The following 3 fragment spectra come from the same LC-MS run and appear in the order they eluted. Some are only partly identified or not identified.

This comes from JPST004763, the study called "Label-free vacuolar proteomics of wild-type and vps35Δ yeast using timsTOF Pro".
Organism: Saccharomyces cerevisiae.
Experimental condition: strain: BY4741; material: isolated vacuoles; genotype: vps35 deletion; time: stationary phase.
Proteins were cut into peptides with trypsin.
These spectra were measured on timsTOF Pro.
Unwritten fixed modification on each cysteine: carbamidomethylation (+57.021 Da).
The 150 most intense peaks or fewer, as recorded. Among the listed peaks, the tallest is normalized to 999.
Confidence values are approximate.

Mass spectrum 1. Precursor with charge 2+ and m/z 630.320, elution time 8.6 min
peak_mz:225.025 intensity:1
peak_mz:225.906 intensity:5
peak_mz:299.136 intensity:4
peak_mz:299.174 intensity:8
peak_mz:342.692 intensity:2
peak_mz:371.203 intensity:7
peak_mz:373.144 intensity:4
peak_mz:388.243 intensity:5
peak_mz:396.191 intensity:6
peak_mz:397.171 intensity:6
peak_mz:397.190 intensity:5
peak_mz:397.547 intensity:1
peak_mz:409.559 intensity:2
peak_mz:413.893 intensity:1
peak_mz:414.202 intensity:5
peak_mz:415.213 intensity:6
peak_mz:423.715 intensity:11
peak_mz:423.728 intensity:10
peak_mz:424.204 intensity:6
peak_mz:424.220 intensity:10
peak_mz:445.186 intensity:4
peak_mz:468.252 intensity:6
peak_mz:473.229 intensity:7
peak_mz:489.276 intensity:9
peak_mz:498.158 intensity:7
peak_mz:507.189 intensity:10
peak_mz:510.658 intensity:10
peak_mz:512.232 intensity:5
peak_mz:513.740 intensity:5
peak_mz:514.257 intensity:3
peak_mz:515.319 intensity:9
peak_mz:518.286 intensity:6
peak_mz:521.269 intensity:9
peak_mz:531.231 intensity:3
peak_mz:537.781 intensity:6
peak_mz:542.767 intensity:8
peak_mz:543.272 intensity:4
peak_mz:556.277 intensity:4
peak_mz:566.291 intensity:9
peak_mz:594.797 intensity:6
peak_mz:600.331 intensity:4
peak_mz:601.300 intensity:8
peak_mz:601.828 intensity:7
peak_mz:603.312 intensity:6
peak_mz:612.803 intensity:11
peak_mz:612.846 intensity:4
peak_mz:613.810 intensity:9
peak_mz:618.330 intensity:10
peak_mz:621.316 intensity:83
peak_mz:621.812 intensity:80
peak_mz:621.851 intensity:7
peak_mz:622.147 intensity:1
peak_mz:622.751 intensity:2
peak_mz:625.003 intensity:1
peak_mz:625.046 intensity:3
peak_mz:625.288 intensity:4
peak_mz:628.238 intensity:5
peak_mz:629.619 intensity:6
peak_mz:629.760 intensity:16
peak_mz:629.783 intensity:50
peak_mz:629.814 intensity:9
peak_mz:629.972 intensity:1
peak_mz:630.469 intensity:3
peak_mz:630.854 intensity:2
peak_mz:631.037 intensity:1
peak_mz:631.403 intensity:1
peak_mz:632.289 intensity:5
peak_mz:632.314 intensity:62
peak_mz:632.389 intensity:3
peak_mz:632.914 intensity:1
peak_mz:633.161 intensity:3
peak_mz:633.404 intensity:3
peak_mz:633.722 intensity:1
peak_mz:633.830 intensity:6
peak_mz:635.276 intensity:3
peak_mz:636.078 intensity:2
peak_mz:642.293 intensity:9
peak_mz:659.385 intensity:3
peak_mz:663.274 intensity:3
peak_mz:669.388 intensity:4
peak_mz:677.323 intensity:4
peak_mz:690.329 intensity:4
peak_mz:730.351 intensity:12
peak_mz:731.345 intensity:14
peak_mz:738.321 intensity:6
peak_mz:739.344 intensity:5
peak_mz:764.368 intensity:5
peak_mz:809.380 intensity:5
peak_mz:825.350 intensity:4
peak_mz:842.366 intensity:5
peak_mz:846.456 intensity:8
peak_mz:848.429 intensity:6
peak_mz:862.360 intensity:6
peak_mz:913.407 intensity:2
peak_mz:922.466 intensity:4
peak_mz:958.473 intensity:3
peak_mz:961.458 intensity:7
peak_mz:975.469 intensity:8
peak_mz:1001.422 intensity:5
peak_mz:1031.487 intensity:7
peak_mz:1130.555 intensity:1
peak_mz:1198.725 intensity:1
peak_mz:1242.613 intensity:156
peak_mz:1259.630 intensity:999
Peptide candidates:
1. QGIDVETEGRR (60%)
Matched peaks: [(1259.630, "precursor"), (621.316, "precursor-H2O++"), (730.351, "y6-NH3"), (423.728, "y7++"), (618.330, "y5"), (566.291, "y10++"), (299.174, "b3"), (601.300, "y5-NH3"), (846.456, "y7"), (961.458, "y8"), (415.213, "y7-NH3++"), (397.171, "b4-NH3"), (537.781, "y9++"), (396.191, "b4-H2O"), (414.202, "b4"), (388.243, "y3"), (600.331, "y5-H2O"), (625.288, "b6-NH3")]

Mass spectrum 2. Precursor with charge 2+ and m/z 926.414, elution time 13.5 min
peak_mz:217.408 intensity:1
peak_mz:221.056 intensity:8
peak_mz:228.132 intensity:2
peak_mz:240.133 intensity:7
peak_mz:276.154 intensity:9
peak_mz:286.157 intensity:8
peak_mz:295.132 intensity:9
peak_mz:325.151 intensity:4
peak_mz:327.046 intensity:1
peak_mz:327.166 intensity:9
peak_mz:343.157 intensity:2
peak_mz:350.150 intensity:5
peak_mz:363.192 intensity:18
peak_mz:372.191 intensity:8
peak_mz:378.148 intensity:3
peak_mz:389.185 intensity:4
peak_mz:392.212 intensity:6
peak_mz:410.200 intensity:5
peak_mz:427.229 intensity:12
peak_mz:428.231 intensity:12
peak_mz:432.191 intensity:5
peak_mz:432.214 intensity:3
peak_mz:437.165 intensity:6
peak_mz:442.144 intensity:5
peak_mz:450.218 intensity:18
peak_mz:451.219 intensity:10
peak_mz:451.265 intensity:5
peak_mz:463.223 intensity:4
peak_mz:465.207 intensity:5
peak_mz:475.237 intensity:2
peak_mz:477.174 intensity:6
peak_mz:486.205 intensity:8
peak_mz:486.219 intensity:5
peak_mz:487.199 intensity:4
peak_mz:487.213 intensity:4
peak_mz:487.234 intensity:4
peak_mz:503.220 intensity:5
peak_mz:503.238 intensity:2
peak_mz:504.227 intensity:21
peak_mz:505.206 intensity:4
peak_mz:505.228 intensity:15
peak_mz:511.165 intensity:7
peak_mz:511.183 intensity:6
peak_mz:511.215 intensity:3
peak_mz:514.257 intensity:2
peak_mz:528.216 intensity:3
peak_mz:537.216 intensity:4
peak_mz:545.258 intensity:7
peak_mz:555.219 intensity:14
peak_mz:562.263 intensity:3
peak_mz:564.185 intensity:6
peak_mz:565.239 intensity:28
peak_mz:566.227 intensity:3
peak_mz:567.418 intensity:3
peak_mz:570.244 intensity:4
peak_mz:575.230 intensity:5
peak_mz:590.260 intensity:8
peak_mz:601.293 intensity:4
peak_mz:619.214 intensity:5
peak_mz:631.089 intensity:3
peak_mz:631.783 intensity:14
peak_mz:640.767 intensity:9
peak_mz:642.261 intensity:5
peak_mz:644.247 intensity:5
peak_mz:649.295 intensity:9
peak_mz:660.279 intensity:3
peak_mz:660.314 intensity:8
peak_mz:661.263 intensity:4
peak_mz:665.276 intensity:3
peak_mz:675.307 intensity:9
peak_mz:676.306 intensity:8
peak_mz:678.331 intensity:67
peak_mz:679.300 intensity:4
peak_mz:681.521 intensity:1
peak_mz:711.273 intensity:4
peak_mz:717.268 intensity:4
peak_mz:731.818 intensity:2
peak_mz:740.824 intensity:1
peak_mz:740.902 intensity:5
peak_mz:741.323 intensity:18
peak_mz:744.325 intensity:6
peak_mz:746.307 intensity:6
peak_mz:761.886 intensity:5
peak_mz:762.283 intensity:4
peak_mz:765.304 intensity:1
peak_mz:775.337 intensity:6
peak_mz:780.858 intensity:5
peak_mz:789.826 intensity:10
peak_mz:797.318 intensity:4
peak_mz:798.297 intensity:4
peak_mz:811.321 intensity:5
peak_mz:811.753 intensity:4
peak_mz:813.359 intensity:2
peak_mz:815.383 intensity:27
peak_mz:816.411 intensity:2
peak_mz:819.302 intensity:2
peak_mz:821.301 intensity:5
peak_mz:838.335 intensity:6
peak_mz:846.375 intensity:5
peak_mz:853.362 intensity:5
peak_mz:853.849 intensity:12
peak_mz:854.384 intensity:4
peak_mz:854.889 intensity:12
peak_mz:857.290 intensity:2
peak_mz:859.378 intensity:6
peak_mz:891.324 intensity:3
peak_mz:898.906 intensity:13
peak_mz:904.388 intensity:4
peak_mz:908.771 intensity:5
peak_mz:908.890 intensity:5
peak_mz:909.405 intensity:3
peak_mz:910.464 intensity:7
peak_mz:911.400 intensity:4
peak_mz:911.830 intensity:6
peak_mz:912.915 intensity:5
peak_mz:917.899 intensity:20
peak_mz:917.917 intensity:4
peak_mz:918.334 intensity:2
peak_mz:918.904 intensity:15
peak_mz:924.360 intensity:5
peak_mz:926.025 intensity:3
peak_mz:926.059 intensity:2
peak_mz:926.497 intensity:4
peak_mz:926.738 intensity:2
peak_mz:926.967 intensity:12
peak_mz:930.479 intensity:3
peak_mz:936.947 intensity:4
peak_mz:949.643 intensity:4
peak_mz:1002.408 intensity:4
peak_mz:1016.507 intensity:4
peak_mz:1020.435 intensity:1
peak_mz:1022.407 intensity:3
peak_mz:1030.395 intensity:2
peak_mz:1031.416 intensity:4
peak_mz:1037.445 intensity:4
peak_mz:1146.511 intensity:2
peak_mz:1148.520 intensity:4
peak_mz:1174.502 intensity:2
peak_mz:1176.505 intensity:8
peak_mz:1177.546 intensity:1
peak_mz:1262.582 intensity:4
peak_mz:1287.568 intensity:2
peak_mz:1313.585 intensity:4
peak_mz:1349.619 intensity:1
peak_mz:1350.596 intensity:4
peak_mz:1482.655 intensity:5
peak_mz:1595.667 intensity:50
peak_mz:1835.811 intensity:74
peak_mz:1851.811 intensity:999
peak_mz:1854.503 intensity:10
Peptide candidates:
1. GSLNMSSCSLHLDSSEK (90%)
Matched peaks: [(1851.811, "precursor"), (678.331, "y6"), (565.239, "y5"), (815.383, "y7"), (917.899, "precursor-NH3++"), (363.192, "y3"), (450.218, "y4"), (631.783, "y11++"), (451.219, "y4 iso1"), (276.154, "y2"), (675.307, "y12++"), (660.314, "y6-H2O"), (590.260, "b6"), (372.191, "b4"), (486.205, "b5-NH3"), (240.133, "b3-H2O"), (910.464, "y8-H2O"), (924.360, "b9"), (503.220, "b5"), (853.362, "b16++"), (1037.445, "b10"), (1262.582, "y11"), (854.384, "y15++"), (432.214, "y4-H2O"), (562.263, "a6"), (819.302, "b8-H2O"), (731.818, "y13-H2O++"), (1287.568, "b12"), (1174.502, "b11"), (740.824, "y13++")]

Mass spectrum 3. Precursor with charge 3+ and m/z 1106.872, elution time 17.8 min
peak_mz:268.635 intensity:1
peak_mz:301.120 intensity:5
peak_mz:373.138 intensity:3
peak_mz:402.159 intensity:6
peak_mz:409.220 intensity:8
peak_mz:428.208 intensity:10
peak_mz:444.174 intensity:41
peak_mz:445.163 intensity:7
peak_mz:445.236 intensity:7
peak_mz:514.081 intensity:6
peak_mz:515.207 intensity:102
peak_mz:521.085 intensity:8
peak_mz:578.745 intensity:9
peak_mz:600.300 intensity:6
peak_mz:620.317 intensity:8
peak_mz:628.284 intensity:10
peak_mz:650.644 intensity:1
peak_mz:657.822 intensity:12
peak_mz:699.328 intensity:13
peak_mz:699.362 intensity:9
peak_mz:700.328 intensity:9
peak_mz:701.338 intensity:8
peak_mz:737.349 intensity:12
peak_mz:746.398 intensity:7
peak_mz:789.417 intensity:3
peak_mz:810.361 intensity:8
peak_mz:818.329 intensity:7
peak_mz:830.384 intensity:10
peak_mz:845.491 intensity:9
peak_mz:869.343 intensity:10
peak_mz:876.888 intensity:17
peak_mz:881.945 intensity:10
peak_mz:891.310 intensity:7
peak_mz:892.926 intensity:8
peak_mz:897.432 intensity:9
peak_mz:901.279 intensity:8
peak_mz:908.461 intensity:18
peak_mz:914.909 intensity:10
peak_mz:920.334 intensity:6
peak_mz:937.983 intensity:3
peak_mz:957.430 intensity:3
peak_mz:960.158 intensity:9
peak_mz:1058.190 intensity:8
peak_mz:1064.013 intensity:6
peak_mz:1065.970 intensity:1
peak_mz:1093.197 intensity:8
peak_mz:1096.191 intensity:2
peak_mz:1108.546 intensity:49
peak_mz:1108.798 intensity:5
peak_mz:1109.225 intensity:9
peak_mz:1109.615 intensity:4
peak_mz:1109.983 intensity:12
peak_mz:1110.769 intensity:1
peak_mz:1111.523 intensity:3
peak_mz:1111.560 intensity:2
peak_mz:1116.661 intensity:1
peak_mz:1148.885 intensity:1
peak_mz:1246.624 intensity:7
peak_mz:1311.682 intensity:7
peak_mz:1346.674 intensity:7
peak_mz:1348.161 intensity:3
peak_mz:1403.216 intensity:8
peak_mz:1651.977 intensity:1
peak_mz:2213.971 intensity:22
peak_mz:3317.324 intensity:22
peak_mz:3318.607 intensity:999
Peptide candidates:
1. (ac)-SQDAAIAEQTPVEHLSAVDSASHSVLSTPSNK (60%)
Matched peaks: [(3318.607, "precursor"), (515.207, "b5"), (444.174, "b4"), (699.328, "b7"), (428.208, "y4-NH3"), (628.284, "b6"), (700.328, "b7 iso1"), (810.361, "b8-H2O"), (701.338, "b7 iso2"), (445.236, "y4"), (746.398, "y7"), (600.300, "a6"), (373.138, "b3")]